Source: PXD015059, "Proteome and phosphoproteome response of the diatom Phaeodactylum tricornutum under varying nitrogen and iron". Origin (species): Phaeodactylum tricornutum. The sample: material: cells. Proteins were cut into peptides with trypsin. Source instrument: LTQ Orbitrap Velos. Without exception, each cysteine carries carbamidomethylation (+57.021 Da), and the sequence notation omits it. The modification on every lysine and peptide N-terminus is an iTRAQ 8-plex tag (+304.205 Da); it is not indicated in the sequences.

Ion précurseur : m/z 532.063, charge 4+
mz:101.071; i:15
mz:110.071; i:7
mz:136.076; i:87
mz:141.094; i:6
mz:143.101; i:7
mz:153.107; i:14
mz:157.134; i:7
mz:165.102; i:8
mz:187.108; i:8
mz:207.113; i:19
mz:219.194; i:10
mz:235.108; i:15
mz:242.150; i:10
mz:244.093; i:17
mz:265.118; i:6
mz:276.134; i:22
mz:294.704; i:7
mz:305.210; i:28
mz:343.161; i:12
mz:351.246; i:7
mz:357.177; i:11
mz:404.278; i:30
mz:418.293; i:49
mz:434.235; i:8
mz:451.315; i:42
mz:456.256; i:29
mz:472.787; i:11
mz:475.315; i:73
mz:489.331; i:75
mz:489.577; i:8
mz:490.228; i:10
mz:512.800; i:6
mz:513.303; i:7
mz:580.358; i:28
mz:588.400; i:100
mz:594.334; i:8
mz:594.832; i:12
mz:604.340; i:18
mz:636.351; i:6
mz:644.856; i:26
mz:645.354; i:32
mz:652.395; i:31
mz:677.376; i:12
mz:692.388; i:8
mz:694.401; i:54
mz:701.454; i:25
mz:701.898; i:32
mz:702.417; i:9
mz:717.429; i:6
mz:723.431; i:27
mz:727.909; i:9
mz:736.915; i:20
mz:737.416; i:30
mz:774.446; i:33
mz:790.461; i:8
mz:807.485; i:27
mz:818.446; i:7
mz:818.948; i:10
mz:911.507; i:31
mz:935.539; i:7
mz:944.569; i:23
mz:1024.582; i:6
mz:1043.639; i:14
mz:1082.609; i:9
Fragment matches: 588.400 b3 | 475.315 b2 | 694.401 y3 | 451.315 y1 | 404.278 b1 | 580.358 y2 | 305.210 cleaved tag | 807.485 y4 | 944.569 b6 | 101.071 Q immonium | 1043.639 b7 | 343.161 internal QDV | 677.376 y3-NH3 | 357.177 internal LQD | 490.228 internal QDVF | 1082.609 y6 | 790.461 y4-NH3 | 935.539 y5
Possible identities:
1. VALLQDVFQINEK	99%
Modified residues: only the fixed ones; Chemical formula: C83[13C]14H161N23[15N]2O27; Monoisotopic mass: 2124.2404 Da; Matched intensity: 37%; Cleavages seen: 10 of 12; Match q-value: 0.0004; Protein match: Uncharacterized protein (PHATRDRAFT_46281, B7G0P6); Protein positions: 804-816; Neutral mass: 2124.223 Da; Order not fixed by the main ion series: L4-D6